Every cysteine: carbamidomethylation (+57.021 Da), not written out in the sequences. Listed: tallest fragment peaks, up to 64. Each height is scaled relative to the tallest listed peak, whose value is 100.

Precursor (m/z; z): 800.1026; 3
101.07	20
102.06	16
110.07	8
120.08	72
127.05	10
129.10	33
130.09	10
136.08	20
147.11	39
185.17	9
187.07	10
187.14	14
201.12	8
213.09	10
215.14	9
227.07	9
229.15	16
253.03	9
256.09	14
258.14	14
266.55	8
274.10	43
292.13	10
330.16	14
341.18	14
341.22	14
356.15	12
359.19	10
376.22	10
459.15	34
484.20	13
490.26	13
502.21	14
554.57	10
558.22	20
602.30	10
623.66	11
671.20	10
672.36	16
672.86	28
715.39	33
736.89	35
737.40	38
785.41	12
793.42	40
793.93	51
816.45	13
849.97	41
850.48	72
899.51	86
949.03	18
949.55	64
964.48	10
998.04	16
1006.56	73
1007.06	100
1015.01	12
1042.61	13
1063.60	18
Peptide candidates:
#1 GDTLDVVLLEAREPLSSINTQK	99%
Calculated monoisotopic mass: 2397.2751 Da | Precursor mass error: +4.5 ppm | Bond coverage: 11 of 21 | Protein match: Transcription initiation factor TFIID subunit 3 (TAF3, Q5VWG9) | Location: 202-223 | Precursor neutral mass: 2397.286 Da | Residues whose order the peaks leave open: G1-T3, A11-I18, T20-Q21
What each peak is: [(101.07, "imm. Q"), (102.06, "imm. E"), (129.10, "y1-H2O+"), (130.09, "y1-NH3+"), (147.11, "y1+"), (256.09, "b3-H2O+"), (258.14, "y2-NH3+"), (274.10, "b3+"), (330.16, "int DTL"), (359.19, "y3-NH3+"), (376.22, "y3+"), (484.20, "b5-H2O+"), (490.26, "y4+"), (502.21, "b5+"), (672.36, "y12++"), (736.89, "y13++"), (793.42, "y14++"), (793.93, "y14++ isotope"), (849.97, "y15++"), (850.48, "y15++ isotope"), (899.51, "y16++"), (949.03, "y17++"), (998.04, "y18-NH3++"), (1006.56, "y18++"), (1007.06, "y18++ isotope")]

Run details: Biological source: Homo sapiens. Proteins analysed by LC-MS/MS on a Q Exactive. Conditions of this sample: method: Q Exactive, LC-MS/MS. The sample was digested using trypsin. The method of fragmentation was HCD.